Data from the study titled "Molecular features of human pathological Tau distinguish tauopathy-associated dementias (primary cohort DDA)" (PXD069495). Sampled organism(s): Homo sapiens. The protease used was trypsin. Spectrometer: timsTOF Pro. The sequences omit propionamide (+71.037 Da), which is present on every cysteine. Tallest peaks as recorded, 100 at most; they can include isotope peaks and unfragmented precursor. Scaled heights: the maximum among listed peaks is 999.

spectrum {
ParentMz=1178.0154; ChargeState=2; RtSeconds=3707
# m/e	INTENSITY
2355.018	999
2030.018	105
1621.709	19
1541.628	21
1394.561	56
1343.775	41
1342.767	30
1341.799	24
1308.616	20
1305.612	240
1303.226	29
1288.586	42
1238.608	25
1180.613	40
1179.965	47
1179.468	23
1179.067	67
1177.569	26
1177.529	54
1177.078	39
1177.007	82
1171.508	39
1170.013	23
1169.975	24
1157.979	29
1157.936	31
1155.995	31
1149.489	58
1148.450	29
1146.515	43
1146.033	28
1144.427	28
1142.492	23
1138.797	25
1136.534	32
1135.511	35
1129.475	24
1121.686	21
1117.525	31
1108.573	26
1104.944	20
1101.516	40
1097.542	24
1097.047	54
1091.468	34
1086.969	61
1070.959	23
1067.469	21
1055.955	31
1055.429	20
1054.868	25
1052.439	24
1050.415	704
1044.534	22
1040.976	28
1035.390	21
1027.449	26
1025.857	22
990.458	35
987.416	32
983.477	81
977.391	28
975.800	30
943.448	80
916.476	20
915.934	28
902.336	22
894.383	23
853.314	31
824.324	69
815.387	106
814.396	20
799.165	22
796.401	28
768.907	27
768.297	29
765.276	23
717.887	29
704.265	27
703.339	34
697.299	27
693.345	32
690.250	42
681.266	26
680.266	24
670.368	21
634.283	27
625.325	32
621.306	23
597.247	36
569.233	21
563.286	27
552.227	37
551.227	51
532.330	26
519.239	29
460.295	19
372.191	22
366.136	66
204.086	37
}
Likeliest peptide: ALQLEDGSFCAVPEGSENDM(ox)R
Conf.: high, 90%
Molecular formula: C96H151N27O38S2
Mass error: +0.3 ppm
Matched intensity: 47%
Backbone bonds with an ion: 9 of 20
Neutral mass: 2354.016 Da
Residues the ladder does not order: L2-S8, P13-E14, G15-S16, N18-R21
Peak labels: precursor at 2355.018 | y9 at 1050.415 | b12 at 1305.612 | b9-H2O at 943.448 | y7 at 824.324 | y10 at 1149.489 | y12 at 1394.561 | y4 at 551.227 | b12-NH3 at 1288.586 | y4 13C at 552.227 | b10 at 1135.511 | y5 at 680.266 | y20^2+ at 1142.492 | y13 at 1541.628 | b8 at 814.396